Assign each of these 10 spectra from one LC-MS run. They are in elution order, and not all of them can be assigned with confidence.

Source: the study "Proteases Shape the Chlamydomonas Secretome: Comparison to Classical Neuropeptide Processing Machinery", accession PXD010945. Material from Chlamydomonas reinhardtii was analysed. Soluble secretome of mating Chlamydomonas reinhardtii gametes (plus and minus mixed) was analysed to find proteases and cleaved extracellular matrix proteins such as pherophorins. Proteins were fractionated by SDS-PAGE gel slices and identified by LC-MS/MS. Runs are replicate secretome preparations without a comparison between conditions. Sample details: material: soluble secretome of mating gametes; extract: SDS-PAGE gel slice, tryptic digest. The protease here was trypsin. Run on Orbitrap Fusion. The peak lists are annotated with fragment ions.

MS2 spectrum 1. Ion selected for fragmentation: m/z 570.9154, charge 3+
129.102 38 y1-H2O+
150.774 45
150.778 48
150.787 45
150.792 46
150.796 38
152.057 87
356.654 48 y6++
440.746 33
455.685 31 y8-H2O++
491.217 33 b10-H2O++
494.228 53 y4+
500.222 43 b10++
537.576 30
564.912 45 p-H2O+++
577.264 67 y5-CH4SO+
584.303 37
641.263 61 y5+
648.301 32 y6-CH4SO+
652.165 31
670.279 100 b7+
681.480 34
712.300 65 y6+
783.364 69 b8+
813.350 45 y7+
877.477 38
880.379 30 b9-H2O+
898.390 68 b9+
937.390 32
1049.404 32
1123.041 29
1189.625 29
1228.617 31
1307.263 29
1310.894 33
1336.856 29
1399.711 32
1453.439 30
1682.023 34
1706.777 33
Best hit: TTHSGADLDTAM[+15.9949]EM[+15.9949]AK (prob. 90%)

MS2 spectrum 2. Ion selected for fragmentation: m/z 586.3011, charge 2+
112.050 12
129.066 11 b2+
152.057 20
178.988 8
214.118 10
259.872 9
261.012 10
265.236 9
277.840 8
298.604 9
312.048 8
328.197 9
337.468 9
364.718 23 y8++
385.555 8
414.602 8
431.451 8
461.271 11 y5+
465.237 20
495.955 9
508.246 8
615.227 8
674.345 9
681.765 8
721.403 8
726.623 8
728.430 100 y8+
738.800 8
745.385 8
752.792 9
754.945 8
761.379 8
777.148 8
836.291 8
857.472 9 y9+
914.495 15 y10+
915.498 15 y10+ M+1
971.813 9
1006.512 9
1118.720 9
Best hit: GAEGEPAVSGGLK (prob. 90%)

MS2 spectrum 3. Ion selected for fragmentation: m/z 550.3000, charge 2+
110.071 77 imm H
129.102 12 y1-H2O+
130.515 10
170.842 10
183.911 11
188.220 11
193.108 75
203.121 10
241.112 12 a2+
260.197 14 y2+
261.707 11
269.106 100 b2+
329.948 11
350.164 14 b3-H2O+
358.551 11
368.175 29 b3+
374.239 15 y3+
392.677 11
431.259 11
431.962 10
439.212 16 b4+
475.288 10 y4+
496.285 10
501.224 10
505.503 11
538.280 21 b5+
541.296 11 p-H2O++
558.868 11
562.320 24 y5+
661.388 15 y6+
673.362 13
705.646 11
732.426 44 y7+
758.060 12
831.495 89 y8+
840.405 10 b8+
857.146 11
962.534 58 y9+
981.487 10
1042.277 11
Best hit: HMVAVSTNLK (prob. 99%)

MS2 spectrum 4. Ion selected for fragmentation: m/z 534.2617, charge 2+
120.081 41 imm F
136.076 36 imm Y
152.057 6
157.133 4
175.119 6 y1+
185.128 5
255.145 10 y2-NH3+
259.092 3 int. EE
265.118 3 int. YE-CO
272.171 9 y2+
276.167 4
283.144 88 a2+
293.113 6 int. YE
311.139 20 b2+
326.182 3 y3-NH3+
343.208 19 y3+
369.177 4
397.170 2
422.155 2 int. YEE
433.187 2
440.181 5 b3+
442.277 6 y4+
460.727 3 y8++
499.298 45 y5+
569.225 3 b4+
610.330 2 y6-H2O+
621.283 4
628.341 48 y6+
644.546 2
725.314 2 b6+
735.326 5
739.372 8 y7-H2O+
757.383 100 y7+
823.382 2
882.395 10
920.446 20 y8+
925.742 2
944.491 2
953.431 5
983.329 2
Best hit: FYEEGVAPR (prob. 99%)

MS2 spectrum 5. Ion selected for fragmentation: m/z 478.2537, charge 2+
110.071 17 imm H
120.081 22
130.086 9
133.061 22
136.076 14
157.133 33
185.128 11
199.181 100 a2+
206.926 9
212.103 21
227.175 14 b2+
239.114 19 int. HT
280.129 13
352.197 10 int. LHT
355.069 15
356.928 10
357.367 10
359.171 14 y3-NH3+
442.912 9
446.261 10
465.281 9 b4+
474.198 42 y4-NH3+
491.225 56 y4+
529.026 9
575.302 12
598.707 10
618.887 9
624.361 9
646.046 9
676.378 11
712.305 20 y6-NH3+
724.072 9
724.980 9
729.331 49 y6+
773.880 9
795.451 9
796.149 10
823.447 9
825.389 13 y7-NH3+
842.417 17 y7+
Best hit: LLHTDNSR (prob. 75%)

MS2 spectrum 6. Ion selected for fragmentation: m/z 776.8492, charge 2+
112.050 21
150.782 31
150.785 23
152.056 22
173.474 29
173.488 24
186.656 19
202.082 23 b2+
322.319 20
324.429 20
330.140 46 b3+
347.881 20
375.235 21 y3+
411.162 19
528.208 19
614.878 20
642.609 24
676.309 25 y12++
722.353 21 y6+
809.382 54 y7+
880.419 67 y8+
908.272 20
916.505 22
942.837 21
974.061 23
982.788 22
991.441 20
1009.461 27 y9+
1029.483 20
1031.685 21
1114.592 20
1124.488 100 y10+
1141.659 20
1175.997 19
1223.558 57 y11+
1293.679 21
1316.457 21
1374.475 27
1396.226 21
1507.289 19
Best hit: SNQVDEASMTDLSR (prob. 99%)

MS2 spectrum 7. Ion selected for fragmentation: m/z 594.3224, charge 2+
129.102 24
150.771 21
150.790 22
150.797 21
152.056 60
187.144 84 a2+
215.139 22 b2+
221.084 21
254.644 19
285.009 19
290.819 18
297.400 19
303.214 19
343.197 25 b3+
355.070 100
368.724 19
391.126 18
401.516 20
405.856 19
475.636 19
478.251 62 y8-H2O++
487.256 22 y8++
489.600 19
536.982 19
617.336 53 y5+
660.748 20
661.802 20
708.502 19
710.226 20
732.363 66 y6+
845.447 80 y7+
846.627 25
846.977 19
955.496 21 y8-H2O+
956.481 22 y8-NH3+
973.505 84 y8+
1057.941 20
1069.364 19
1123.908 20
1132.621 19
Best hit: TLQLDSNQIR (prob. 90%)

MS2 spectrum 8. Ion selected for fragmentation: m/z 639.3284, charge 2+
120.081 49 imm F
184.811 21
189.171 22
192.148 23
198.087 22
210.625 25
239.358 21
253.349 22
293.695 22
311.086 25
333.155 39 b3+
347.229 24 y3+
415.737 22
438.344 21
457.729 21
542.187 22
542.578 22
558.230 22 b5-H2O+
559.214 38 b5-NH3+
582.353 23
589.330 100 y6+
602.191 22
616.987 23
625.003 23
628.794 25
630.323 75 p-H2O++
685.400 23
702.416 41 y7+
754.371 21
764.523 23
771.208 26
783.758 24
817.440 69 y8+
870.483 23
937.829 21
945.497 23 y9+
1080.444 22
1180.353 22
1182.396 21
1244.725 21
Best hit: QGFQDIGANSIK (prob. 90%)

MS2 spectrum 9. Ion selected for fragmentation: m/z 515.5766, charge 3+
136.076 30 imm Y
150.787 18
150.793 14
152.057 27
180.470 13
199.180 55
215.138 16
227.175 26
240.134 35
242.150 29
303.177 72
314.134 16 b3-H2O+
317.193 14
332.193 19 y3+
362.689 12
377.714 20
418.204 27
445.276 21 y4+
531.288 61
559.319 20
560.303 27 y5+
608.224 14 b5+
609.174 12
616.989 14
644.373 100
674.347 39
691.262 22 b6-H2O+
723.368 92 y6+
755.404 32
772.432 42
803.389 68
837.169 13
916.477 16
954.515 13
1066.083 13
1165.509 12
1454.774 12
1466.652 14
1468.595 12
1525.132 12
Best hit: TTEM[+15.9949]ETIYDLGQK (prob. 90%)

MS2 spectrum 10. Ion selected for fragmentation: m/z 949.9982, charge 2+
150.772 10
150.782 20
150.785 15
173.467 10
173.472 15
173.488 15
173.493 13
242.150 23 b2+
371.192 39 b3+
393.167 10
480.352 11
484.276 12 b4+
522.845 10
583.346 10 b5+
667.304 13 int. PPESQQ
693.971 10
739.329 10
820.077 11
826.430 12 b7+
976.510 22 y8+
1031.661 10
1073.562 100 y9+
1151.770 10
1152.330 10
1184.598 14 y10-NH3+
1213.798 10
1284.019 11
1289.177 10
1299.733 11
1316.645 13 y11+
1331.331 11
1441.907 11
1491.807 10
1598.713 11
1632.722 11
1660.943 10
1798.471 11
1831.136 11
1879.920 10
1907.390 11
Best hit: LQELVDQPPESQQLFK (prob. 90%)